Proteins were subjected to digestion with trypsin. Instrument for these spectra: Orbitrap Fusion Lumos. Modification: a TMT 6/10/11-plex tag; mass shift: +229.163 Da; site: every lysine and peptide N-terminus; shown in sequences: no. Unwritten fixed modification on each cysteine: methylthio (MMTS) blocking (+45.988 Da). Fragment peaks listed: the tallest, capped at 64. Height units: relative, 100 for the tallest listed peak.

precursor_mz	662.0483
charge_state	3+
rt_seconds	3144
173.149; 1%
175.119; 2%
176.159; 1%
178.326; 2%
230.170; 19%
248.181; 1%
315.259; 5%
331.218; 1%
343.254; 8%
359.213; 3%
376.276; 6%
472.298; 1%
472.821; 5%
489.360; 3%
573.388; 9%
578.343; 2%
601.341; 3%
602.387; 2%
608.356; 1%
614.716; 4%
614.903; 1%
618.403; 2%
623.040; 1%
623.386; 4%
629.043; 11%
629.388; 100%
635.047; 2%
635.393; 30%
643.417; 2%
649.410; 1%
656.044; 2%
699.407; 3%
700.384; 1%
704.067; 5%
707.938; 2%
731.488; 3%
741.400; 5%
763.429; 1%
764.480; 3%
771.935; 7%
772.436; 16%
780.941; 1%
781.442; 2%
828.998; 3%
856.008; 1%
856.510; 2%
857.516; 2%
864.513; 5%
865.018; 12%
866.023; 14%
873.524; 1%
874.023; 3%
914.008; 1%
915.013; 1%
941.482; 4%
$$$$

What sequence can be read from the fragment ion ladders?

In neutral form, the 3+ precursor at m/z 662.0483 has a mass of 1983.123 Da.

y series (read from the C-terminus; start 19.018, water plus a proton):
y1 376.276: +357.258 = K(+229.16)
y2 489.360: +113.084 = L/I
y3 618.403: +129.043 = E
y4 731.488: +113.085 = L/I
Spacing between the final y ion and MH+: 1252.64 = residues not identified by this step

From the N-terminus, the b series, with one proton (1.007) as its origin:
b1 359.213: +358.206 = E with the terminal +229.16
b2 472.298: +113.085 = L/I
b3 601.341: +129.043 = E

Given the precursor mass, the b ion at 601.341 and the y ion at 731.488 break bonds that are 652.31 apart: residues not identified by this step

Result: ELE(652.31 Da)LELK, incomplete where a mass is shown. Each L may be isoleucine.

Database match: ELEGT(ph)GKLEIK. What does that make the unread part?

652.31: GT(ph)GK(tmt), 652.315 by calculation
Its calculated mass is 1983.126 Da, and the precursor gives 1983.123.

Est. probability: 0.99
Ions assigned: whole tag at 230.170, a1 at 331.218, b1 at 359.213, y1 at 376.276, b2 at 472.298, y2 at 489.360, y6^2 at 573.388, b7-H3PO4^2 at 578.343, b3 at 601.341, y7-H3PO4^2 at 614.903, y3 at 618.403, precursor-H3PO4^3 at 629.388, y8-H3PO4^2 at 643.417, precursor-H2O^3 at 656.044, b9-H3PO4^2 at 699.407, y9-H3PO4^2 at 707.938, y4 at 731.488, b5-H3PO4 at 741.400, y10-H3PO4^2 at 764.480